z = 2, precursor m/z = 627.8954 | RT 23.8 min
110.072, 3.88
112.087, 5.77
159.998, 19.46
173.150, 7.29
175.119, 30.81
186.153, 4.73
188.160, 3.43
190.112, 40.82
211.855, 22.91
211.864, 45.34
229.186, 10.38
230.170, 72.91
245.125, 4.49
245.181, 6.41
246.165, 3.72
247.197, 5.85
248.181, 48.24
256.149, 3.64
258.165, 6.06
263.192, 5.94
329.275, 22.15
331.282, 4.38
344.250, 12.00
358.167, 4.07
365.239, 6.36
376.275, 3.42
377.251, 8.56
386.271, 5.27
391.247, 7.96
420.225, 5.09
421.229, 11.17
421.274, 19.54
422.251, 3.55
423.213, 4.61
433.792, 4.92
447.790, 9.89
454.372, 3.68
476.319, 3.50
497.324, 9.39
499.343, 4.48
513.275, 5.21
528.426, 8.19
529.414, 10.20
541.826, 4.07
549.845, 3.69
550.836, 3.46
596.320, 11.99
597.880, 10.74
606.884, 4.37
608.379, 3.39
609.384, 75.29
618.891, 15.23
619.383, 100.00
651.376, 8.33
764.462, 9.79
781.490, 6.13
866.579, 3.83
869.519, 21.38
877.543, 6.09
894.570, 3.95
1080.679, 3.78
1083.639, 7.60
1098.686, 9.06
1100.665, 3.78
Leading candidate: [TMT6plex]-RGPQLIVSR - 0.99
Mods: a TMT 6/10/11-plex tag on the N-terminus
Formula: C52[13C]4H100N17[15N]O14
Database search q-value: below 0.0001
Precursor neutral mass: 1253.776 Da
Peak labels:
110.072, 3.88 = unknown
112.087, 5.77 = immonium R-NH3
159.998, 19.46 = unknown
173.150, 7.29 = unknown
175.119, 30.81 = y1
186.153, 4.73 = unknown
188.160, 3.43 = unknown
190.112, 40.82 = unknown
211.855, 22.91 = unknown
211.864, 45.34 = unknown
229.186, 10.38 = unknown
230.170, 72.91 = whole tag
245.125, 4.49 = y2-NH3
245.181, 6.41 = unknown
246.165, 3.72 = unknown
247.197, 5.85 = unknown
248.181, 48.24 = unknown
256.149, 3.64 = unknown
258.165, 6.06 = unknown
263.192, 5.94 = unknown
329.275, 22.15 = unknown
331.282, 4.38 = unknown
344.250, 12.00 = unknown
358.167, 4.07 = unknown
365.239, 6.36 = unknown
376.275, 3.42 = unknown
377.251, 8.56 = unknown
386.271, 5.27 = b1
391.247, 7.96 = b5²⁺
420.225, 5.09 = unknown
421.229, 11.17 = unknown
421.274, 19.54 = unknown
422.251, 3.55 = unknown
423.213, 4.61 = unknown
433.792, 4.92 = unknown
447.790, 9.89 = b6²⁺
454.372, 3.68 = unknown
476.319, 3.50 = unknown
497.324, 9.39 = b7²⁺
499.343, 4.48 = unknown
513.275, 5.21 = unknown
528.426, 8.19 = unknown
529.414, 10.20 = unknown
541.826, 4.07 = unknown
549.845, 3.69 = unknown
550.836, 3.46 = unknown
596.320, 11.99 = unknown
597.880, 10.74 = unknown
606.884, 4.37 = unknown
608.379, 3.39 = unknown
609.384, 75.29 = unknown
618.891, 15.23 = precursor-H2O²⁺
619.383, 100.00 = precursor-NH3²⁺
651.376, 8.33 = b4-NH3
764.462, 9.79 = b5-NH3
781.490, 6.13 = b5
866.579, 3.83 = a6
869.519, 21.38 = y8
877.543, 6.09 = b6-NH3
894.570, 3.95 = b6
1080.679, 3.78 = b8
1083.639, 7.60 = unknown
1098.686, 9.06 = unknown
1100.665, 3.78 = unknown

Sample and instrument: Species of origin: Synechococcus elongatus PCC 7942 = FACHB-805. The sample: strain: PCC 7942; method: TMT labelling, nanoLC-MS/MS Q Exactive HF-X, HCD DDA; mixed conditions: uninduced, 2 h induced, 4 h induced degron system (3 replicates each). Protein digestion was performed with trypsin.